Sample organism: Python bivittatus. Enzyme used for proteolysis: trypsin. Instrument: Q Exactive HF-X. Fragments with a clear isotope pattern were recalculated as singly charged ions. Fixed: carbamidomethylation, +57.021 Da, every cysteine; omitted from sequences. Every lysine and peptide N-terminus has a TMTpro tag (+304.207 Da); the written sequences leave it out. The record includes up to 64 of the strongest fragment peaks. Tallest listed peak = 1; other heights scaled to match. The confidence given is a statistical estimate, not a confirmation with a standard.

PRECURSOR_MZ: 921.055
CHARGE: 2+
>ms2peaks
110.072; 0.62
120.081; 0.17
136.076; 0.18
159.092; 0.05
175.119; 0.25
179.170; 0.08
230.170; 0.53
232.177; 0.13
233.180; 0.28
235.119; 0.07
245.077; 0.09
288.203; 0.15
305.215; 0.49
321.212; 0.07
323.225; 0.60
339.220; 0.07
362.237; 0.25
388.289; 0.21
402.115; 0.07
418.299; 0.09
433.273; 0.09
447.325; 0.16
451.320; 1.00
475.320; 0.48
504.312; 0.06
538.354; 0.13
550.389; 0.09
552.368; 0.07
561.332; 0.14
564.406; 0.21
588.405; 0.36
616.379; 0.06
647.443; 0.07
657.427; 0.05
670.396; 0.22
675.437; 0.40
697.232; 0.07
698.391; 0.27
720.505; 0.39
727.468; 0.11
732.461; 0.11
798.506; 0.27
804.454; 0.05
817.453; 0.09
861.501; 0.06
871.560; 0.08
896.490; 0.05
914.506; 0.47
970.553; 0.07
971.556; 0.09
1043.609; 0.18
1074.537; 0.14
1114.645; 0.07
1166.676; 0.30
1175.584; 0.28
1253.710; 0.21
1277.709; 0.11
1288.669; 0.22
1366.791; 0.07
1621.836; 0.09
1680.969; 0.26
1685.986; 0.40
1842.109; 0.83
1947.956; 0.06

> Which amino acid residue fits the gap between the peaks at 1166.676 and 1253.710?
The residue mass of serine (S) is 87.032, which matches the gap of 87.034.

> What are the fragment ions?
451.320	y(1)
564.406	y(2)
727.468	y(3)
798.506	y(4)
970.553	y(6)
1166.676	y(8)
1253.710	y(9)
1366.791	y(10)
362.237	b(1)
475.320	b(2)
588.405	b(3)
675.437	b(4)
871.560	b(6)
1043.609	b(8)
1114.645	b(9)
1277.709	b(10)
657.427	b(4)-H2O
447.325	a(2)
647.443	a(4)
136.076	imm(Y)
305.215	whole tag

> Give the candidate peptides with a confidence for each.
#1 GIISPVGDAYLK: 99%

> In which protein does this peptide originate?
Nicotinamide-nucleotide adenylyltransferase (NMNAT1, A0A9F2KUN4), residues 47 to 58.